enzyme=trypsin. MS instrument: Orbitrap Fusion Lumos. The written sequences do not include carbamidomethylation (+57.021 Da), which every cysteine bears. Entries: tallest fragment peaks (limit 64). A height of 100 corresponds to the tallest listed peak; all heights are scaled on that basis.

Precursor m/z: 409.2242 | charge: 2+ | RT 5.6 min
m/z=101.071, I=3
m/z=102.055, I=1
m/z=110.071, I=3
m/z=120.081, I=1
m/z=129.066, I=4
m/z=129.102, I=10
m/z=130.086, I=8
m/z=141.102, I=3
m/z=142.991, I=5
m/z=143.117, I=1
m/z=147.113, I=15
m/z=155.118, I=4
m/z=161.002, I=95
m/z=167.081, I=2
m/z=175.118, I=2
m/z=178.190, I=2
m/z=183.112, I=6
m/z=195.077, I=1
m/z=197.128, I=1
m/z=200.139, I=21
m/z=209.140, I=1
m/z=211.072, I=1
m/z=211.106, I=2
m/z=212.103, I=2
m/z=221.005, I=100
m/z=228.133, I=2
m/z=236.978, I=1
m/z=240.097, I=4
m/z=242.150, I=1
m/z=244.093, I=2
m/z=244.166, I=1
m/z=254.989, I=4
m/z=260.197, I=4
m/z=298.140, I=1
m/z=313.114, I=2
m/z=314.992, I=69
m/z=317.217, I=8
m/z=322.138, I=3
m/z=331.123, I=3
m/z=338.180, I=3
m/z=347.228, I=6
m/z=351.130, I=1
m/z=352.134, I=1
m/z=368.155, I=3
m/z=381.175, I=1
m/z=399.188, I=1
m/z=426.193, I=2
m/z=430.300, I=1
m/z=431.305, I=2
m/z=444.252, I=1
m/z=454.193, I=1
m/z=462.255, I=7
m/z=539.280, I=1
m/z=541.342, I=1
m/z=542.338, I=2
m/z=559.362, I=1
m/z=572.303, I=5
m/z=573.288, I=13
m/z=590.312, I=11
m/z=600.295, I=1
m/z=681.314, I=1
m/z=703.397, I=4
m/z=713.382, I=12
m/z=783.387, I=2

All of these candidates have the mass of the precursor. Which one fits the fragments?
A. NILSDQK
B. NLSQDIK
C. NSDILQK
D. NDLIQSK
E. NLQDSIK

E. Matched b and y ions by option: 4 for A, 5 for B, 2 for C, 2 for D and 7 for E.

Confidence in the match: strong, 90%
Also possible: NIQDSIK: very weak, 5%
Marked peaks for the leading candidate: 147.11 = y1 +K; 260.20 = y2 +I; 347.23 = y3 +S; 462.26 = y4 +D; 590.31 = y5 +Q; 703.40 = y6 +L; 228.13 = b2 +NL; 129.10 = y1-H2O; 130.09 = y1-NH3; 572.30 = y5-H2O; 573.29 = y5-NH3; 211.11 = b2-NH3; 338.18 = b3-H2O; 454.19 = b4-NH3; 200.14 = a2; 313.11 = internal QDS-H2O; 331.12 = internal QDS; 101.07 = Imm-Q